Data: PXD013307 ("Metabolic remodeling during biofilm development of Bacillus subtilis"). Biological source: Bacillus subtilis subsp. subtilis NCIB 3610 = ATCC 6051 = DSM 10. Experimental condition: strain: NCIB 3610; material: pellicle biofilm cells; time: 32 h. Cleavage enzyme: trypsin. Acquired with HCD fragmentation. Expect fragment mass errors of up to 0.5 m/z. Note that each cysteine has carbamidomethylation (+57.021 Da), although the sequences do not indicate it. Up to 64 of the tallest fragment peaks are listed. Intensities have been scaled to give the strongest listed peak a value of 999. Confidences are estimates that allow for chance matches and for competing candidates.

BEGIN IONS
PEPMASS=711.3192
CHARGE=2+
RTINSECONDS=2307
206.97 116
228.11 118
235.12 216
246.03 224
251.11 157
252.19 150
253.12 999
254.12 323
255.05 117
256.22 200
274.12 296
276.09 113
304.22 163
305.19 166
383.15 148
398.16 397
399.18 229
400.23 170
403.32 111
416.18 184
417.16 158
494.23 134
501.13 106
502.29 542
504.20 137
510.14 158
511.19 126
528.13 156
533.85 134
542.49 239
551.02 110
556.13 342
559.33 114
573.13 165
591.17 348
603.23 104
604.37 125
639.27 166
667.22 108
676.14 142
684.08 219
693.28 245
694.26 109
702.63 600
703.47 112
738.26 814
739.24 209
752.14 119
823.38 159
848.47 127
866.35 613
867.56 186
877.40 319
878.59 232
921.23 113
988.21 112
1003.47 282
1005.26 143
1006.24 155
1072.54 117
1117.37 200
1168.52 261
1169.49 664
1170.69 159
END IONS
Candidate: [Acetyl]-MMNHQFSSLER
Confidence in the match: 0.99
Mods: acetylation on the N-terminus; Molecular formula: C59H92N18O19S2; Monoisotopic mass: 1420.6228 Da; Mass error: +0.8 ppm; Matched intensity: 35%; Stretches of unproven order: M1-M2, L9-R11
Interpreted peaks:
417.16 y3
502.29 y8²⁺
504.20 y4
528.13 a4
556.13 b4
559.33 y9²⁺
591.17 y5
667.22 b5-NH3
684.08 b5
702.63 precursor-H2O²⁺
738.26 y6
739.24 y6 M+1
866.35 y7
988.21 b8-NH3
1003.47 y8
1005.26 b8
1117.37 y9